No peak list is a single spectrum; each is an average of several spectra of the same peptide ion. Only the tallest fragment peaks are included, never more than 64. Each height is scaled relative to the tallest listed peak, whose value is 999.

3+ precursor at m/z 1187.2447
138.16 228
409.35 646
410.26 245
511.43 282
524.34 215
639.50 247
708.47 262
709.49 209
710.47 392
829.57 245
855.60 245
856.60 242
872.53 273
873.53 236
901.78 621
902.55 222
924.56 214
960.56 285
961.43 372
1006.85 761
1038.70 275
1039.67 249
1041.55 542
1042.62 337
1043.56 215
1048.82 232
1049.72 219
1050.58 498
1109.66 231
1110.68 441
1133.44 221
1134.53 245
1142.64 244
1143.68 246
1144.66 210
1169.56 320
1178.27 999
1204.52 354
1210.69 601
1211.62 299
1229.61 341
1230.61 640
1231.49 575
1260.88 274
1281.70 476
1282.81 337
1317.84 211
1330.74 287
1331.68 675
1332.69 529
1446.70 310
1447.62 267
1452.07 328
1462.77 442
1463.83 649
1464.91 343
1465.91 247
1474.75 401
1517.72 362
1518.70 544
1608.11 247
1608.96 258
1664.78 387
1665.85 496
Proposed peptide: ENTPGIENAIISTHC(+57.02)QN(+0.98)DLGLATANTLAGAHAGAR
Conf.: 60%
Lower-ranked matches: ENTPGIENAIISTHC(+57.02)Q(+0.98)NDLGLATANTLAGAHAGAR (confidence 40%)
Matched peaks for the first candidate: 511.43 is y5, 639.50 is y7, 710.47 is y8, 855.60 is b8, 924.56 is y10, 1038.70 is y11, 1109.66 is y12, 1110.68 is y22++, 1134.53 is b11-H2O, 1204.52 is y24++, 1210.69 is y13, 1211.62 is y13 isotope, 1281.70 is y14, 1282.81 is y14 isotope, 1317.84 is y26++, 1474.75 is y29++, 1608.11 is y32++

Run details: Source organism: Zea mays. The fragments were produced by HCD. MS2 resolution: low (0.5 m/z tolerance).